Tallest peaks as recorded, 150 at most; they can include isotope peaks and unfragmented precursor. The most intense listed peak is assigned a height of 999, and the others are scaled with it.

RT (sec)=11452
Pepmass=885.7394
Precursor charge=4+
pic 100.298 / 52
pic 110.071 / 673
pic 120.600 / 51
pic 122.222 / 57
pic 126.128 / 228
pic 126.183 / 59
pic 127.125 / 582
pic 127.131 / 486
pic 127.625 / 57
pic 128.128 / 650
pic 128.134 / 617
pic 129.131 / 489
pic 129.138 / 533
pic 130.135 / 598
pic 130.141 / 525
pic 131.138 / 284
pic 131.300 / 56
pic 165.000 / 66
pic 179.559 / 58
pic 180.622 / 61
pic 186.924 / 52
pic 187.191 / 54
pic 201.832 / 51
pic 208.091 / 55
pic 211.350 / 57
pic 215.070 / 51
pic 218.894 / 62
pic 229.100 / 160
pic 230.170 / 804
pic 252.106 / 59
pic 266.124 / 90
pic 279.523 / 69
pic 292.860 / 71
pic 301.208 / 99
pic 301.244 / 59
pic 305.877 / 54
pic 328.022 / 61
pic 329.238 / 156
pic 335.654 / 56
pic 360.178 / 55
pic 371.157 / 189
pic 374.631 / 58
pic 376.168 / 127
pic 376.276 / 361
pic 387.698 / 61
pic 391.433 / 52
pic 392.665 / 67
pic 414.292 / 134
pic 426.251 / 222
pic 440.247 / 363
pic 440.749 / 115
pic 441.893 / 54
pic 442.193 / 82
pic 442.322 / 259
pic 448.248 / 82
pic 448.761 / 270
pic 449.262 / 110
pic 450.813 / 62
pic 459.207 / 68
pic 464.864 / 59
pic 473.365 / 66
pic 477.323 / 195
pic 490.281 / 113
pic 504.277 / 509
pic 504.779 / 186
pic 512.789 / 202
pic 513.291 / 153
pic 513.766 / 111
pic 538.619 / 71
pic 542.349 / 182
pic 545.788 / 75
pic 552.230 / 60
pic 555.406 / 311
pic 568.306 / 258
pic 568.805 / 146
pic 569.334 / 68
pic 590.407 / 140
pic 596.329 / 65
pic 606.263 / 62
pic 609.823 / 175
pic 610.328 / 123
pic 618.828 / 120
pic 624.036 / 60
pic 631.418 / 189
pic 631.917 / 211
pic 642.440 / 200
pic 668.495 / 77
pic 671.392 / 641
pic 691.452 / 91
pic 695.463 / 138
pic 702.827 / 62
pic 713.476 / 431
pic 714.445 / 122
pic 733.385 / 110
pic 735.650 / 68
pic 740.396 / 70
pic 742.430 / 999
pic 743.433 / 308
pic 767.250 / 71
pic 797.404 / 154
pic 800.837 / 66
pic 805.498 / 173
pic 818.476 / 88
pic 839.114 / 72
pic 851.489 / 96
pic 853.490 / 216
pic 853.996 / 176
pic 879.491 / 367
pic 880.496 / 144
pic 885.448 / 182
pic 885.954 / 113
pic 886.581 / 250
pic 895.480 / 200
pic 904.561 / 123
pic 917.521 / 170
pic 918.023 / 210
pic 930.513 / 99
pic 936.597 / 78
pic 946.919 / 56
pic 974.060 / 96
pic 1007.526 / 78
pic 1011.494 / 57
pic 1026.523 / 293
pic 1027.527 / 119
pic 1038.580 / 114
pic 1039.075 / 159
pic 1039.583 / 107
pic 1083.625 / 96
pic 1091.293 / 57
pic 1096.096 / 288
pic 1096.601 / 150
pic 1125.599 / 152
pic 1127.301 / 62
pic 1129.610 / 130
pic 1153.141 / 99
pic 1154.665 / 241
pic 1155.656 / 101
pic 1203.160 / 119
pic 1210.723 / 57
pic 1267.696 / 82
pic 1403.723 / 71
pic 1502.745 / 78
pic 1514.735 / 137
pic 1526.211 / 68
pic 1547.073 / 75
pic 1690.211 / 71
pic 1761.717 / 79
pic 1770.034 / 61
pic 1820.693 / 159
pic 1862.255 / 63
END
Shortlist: unidentified
Observed mass: 3538.928 Da

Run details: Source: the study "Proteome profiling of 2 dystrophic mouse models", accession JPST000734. Species: Mus musculus. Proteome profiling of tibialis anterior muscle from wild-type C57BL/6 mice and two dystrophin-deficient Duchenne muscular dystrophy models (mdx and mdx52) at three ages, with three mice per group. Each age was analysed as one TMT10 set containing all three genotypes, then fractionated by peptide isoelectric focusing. Experimental condition: strain: C57BL/6 background; material: tibialis anterior muscle; health: mixed: healthy and Duchenne muscular dystrophy models; time: 16 weeks of age; multiplexed genotypes: wild type, mdx, mdx52 (3 mice each). Digest: trypsin. Spectra were acquired by HCD fragmentation; the instrument was Q Exactive.